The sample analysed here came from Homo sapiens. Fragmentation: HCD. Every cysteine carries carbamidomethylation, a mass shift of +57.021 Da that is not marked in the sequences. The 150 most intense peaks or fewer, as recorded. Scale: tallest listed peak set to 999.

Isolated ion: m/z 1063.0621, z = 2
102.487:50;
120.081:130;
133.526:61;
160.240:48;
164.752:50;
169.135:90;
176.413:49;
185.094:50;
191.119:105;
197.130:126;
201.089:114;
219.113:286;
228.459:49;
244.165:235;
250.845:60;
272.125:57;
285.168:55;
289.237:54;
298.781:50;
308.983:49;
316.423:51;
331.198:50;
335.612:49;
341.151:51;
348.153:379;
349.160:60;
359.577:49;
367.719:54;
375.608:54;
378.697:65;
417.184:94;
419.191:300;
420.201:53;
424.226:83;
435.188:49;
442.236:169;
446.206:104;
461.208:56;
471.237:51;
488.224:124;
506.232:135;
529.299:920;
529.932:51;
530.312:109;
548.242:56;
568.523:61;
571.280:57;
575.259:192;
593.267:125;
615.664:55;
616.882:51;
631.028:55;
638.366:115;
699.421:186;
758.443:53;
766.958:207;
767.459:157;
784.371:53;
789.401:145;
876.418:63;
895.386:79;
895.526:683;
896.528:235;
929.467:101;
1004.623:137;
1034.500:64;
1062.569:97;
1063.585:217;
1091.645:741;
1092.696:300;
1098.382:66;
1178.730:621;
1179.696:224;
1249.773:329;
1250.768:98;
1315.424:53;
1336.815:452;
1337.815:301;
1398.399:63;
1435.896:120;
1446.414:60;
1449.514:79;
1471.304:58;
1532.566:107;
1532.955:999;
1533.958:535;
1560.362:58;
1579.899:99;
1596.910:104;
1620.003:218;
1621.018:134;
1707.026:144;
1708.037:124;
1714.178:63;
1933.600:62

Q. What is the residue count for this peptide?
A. It has 22 residues.

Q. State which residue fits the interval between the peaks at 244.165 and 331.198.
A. The separation is 87.033, consistent with serine (S) at residue mass 87.032.

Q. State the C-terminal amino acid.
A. K = lysine.

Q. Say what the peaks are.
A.
ion	m/z
y2	244.17
y3	331.20
y5	529.30
y9	895.53
y11	1091.65
b2	219.11
b3	348.15
b4	419.19
b5	506.23
b6	593.27
b9	876.42
a2	191.12
internal AEA	272.13
imm(F)	120.08
b3 isotope	349.16
y9 isotope	896.53

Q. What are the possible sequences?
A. FAEASSPVSASPVPVGIPTSPK - 99%

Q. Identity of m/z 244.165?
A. The signal at m/z 244.165 is annotated y2: the last 2 residues (PK), charge 1+.

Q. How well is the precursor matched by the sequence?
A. The theoretical m/z is 1063.0624, which gives an error of -0.3 ppm.

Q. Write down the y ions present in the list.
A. y2, y3, y5, y9 and y11.

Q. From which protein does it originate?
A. Synaptopodin-2 (SYNPO2, Q9UMS6), residues 1037 to 1058.